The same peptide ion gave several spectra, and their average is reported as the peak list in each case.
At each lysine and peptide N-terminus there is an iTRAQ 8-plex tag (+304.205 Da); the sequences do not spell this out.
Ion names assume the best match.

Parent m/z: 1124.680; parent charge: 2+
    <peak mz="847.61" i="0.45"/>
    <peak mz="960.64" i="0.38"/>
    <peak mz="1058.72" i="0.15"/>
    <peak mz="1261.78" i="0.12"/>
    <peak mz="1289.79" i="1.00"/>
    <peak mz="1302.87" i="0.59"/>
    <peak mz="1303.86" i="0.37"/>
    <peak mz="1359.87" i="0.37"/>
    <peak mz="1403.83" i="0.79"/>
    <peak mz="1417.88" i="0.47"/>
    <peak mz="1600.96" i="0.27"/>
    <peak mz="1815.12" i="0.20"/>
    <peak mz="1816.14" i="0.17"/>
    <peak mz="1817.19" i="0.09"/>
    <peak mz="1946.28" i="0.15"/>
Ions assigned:
mz,ion
1058.72,y7+
1302.87,y9+ +PF
1359.87,y10+ +G
1600.96,y13+ +IAG
1815.12,y15+ +TL
1289.79,b10+
1261.78,a10+
1303.86,y9+ isotope
1816.14,y15+ isotope
Peptide call: ETLIAGGPFVLPLANK
Match confidence: 0.90
PTMs: only the fixed ones | Monoisotopic mass: 2247.3452 Da | Share of listed intensity explained: 58% | Bond coverage: 6 of 15 | Protein: 1-deoxy-D-xylulose 5-phosphate reductoisomerase, chloroplastic (DXR, Q9XFS9) | Protein positions: 205-220 | Species: Arabidopsis thaliana

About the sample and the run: Organism(s): Arabidopsis thaliana. Peptides were fragmented with CID. The fragment scans are low resolution (about ±0.5 m/z).